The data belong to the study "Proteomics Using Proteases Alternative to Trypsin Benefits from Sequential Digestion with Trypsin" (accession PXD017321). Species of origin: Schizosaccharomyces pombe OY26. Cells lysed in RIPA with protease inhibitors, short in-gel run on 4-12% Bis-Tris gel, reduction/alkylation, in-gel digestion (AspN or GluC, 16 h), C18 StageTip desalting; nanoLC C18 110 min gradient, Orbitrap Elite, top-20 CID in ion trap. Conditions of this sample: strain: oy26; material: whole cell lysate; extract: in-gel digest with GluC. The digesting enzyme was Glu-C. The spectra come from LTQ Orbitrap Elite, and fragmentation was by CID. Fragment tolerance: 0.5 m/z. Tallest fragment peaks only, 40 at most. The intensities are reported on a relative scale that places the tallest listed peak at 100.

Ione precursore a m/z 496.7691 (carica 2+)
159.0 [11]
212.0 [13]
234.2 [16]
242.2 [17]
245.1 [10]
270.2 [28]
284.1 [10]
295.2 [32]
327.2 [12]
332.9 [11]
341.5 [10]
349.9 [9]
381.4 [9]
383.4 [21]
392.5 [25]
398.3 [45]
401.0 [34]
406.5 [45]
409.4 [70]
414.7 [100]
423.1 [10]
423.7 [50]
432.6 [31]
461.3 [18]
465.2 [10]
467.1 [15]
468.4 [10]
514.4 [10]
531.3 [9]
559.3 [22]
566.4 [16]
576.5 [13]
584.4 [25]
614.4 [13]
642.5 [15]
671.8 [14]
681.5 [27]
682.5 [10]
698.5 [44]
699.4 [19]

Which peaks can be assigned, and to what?
159.0: immonium W, 242.2: a2, 270.2: b2, 295.2: y2, 381.4: b3-NH3, 398.3: b3, 566.4: b4-H2O, 584.4: b4, 681.5: b5-NH3, 682.5: b5-NH3 13C, 698.5: b5, 699.4: b5 13C

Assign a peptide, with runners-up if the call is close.
* RIKWNFE - 0.99

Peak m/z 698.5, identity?
m/z 698.5 corresponds to b5, i.e. the first 5 residues (RIKWN), charge 1+.